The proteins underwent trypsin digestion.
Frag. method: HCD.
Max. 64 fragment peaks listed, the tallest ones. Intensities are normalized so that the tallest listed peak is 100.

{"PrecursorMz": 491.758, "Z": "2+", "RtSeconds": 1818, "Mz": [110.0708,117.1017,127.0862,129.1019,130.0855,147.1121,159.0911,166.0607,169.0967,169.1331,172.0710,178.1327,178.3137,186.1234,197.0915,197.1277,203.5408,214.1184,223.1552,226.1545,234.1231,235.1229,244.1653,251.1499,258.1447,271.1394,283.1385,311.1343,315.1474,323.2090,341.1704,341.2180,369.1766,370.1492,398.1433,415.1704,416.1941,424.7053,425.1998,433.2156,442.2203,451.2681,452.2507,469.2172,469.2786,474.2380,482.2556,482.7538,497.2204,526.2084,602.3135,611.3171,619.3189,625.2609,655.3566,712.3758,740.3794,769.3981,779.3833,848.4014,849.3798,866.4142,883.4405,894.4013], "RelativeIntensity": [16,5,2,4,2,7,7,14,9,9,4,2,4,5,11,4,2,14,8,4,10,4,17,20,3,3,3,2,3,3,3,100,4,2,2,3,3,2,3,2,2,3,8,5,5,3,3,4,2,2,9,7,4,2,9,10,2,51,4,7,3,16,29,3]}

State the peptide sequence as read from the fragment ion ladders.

For the precursor at m/z 491.758 in charge state 2+, the neutral mass is 981.501 Da.

Series: y; read from: C-terminus; start: water plus a proton (19.018):
y1 147.1121: +128.0943 = K
y2 244.1653: +97.0532 = P
y3 341.2180: +97.0527 = P
y4 469.2786: +128.0606 = Q
y5 655.3566: +186.0780 = W
y6 712.3758: +57.0192 = G
y7 769.3981: +57.0223 = G
y8 883.4405: +114.0424 = N
Mass difference, last y ion to MH+: 99.07 = V

We read the b series from the N-terminus, starting from a proton (1.007):
b2 214.1184: +213.1111 = perhaps G + R, or N + V (order unknown)
b3 271.1394: +57.0210 = G

Spectrum assigned to VNGGWQPPK (calc. 981.503 Da).

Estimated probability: 99%
Interpreted peaks: y1-H2O 129.1019, y1-NH3 130.0855, y1 147.1121, W immonium 159.0911, int NG 172.0710, a2 186.1234, b2-NH3 197.0915, b2 214.1184, y2-H2O 226.1545, y2 244.1653, b3 271.1394, b4-NH3 311.1343, int WQ 315.1474, y3-H2O 323.2090, y3 341.2180, int NGGW 415.1704, y8²⁺ 442.2203, y4-H2O 451.2681, y4-NH3 452.2507, int GWQP 469.2172, y4 469.2786, prec-H2O²⁺ 482.7538, y5 655.3566, y6 712.3758, y7 769.3981, y8-NH3 866.4142, y8 883.4405